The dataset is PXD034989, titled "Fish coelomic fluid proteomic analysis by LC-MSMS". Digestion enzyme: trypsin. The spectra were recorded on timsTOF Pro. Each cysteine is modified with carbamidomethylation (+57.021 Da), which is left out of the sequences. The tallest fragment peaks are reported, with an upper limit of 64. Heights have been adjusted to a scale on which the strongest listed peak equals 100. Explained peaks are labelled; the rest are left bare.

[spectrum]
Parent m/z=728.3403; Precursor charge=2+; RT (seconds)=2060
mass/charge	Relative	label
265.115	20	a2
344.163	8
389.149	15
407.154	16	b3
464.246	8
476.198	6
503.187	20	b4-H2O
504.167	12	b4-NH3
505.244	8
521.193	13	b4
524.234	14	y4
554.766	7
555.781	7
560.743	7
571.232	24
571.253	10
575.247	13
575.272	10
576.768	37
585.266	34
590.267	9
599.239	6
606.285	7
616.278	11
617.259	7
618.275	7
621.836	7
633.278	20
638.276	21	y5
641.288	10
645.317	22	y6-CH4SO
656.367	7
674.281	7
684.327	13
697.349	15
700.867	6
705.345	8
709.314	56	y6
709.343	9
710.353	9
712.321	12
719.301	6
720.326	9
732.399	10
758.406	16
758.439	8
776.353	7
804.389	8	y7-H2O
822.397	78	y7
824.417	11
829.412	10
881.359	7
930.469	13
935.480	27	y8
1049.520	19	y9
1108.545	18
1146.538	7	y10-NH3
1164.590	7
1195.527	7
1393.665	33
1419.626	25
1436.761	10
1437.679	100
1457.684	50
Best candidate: EYNNLLANM[Oxidation]ETK
Conf.: almost certain, 99%
Modifications: oxidation on M9 | Chemical formula: C61H98N16O23S | Matched intensity: 32% | Bond coverage: 6 of 11 | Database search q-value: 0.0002